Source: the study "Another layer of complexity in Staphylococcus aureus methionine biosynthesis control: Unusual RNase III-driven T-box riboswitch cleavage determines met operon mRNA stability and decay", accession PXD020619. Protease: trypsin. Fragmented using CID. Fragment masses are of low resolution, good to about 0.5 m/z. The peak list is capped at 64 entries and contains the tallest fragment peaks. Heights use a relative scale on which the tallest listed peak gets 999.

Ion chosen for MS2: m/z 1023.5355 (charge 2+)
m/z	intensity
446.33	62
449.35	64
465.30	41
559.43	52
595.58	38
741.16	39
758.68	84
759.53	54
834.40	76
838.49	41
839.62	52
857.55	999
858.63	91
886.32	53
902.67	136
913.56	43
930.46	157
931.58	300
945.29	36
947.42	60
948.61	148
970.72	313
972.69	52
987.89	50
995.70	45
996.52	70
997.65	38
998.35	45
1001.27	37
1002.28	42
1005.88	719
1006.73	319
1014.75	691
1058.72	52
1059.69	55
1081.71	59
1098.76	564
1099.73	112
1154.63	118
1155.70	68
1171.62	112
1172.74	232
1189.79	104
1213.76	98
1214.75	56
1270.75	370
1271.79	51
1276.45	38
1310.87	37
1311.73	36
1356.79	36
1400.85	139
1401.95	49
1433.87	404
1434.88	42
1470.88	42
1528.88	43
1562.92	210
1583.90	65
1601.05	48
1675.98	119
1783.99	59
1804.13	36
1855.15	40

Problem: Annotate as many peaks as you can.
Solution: 446.33 [y4], 559.43 [y5], 857.55 [y8], 970.72 [y9], 1098.76 [y10], 1213.76 [y11], 1270.75 [y12], 1433.87 [y13], 1562.92 [y14], 1675.98 [y15], 838.49 [y15++], 1804.13 [y16], 902.67 [y16++], 948.61 [b8], 1189.79 [b10], 1601.05 [b14], 839.62 [y8-H2O], 1081.71 [y10-NH3], 758.68 [b6-H2O], 930.46 [b8-H2O], 931.58 [b8-NH3], 1058.72 [b9-H2O], 1059.69 [b9-NH3], 1171.62 [b10-H2O], 1172.74 [b10-NH3], 1356.79 [b12-NH3], 1470.88 [b13-NH3], 1583.90 [b14-NH3], 1783.99 [b16-NH3], 1855.15 [b17-NH3], 1014.75 [prec-H2O++], 858.63 [y8 iso1], 1099.73 [y10 iso1], 1214.75 [y11 iso1], 1271.79 [y12 iso1], 1434.88 [y13 iso1]

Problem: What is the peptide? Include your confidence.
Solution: QNKLEYGDQLPSNLSIAR
Certainty: near certain, 99%

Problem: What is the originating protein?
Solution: Transcriptional regulator, GntR family protein (NWMN_1186, A0A0H3K8E7), residues 20 to 37.

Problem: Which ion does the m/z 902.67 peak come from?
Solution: You are looking at y16++ at m/z 902.67, which corresponds to the last 16 residues (KLEYGDQLPSNLSIAR), charge 2+.

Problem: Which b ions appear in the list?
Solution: b8, b10 and b14.